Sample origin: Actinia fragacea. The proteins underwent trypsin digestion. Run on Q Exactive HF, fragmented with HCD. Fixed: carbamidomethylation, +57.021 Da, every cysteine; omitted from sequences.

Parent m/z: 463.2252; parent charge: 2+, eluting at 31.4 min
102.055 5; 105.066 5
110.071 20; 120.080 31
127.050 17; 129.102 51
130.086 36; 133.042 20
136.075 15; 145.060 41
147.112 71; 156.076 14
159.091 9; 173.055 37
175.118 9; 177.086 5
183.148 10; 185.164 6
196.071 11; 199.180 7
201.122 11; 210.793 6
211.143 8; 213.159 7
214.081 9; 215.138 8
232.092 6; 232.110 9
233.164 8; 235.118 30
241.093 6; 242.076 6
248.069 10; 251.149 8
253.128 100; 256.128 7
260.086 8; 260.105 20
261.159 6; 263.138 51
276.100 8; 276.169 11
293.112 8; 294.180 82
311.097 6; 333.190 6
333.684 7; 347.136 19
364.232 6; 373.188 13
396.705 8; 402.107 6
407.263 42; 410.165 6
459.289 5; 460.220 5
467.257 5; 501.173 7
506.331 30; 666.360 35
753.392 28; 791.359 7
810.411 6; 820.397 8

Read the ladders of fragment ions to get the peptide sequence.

Given a precursor m/z of 463.2252 and a charge of 2+, the neutral mass equals 924.436 Da.

Beginning at water plus a proton (19.018), read the y ions from the C-terminus:
y1 147.112: +128.094 = K
y2 294.180: +147.068 = F
y3 407.263: +113.083 = L/I
y4 506.331: +99.068 = V
y5 666.360: +160.029 = C(+57.02)
y6 753.392: +87.032 = S
y7 810.411: +57.019 = G
From the last y ion up to MH+: 115.03 = D

b series read N-terminus first; origin at a proton (1.007):
b2 173.055: +172.048 = perhaps D + G (order unknown)
b3 260.086: +87.031 = S

Match = DGSCVIFK, mass (calc.) = 924.438 Da. Telling L from I takes more than these masses.

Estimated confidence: 0.99
Assigned peaks: 120.08 = imm F, 129.10 = y1-H2O, 130.09 = y1-NH3, 133.04 = imm C(cam), 145.06 = a2, 147.11 = y1, 173.06 = b2, 185.16 = internal VI-CO, 213.16 = internal VI, 232.09 = a3, 232.11 = internal CV-CO, 233.16 = internal IF-CO, 242.08 = b3-H2O, 248.07 = internal SC, 260.09 = b3, 260.11 = internal CV, 261.16 = internal IF, 276.17 = y2-H2O, 294.18 = y2, 333.68 = y5²⁺, 347.14 = internal SCV, 373.19 = internal CVI, 396.71 = y7-H2O²⁺, 402.11 = b4-H2O, 407.26 = y3, 460.22 = internal SCVI, 501.17 = b5-H2O, 506.33 = y4, 666.36 = y5, 753.39 = y6, 810.41 = y7